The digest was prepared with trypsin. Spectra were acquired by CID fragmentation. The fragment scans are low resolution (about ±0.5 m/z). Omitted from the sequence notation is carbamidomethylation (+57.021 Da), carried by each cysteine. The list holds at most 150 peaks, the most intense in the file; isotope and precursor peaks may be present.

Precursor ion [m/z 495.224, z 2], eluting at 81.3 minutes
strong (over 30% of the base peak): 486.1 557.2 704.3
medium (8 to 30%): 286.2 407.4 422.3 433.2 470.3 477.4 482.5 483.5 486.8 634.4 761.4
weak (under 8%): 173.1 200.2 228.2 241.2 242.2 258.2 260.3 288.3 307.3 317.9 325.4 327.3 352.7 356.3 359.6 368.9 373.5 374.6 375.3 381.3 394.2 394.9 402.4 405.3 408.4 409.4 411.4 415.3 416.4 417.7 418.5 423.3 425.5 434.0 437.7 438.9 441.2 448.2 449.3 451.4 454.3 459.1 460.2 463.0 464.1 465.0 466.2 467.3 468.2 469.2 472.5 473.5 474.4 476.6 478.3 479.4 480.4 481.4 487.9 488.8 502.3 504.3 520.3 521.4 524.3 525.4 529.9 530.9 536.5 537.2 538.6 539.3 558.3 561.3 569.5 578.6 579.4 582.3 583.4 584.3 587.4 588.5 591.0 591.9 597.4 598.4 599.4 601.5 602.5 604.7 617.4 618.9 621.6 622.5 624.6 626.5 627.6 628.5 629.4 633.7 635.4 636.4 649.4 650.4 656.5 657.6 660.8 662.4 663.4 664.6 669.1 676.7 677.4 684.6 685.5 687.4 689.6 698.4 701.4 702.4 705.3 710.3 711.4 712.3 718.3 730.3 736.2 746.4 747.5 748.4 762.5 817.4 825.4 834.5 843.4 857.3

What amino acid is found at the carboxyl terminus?
Lysine, i.e. K.

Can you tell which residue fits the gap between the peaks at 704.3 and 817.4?
The difference is 113.1, which corresponds to leucine or isoleucine (L/I), residue mass 113.1.

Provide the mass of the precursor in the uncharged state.
The expression (m/z − 1.00728) × 2 evaluates to 988.433 Da.

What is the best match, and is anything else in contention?
DGLFSYCK - 0.99

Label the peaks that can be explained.
a3 = 258.2; b3 = 286.2; b4 = 433.2; b4 isotope = 434.0; y3 = 470.3; parent-H2O++ = 486.1; b5 = 520.3; b5 isotope = 521.4; y4-H2O = 539.3; y4 = 557.2; y4 isotope = 558.3; y5 = 704.3; y5 isotope = 705.3; y6 = 817.4; b7-H2O = 825.4; b7 = 843.4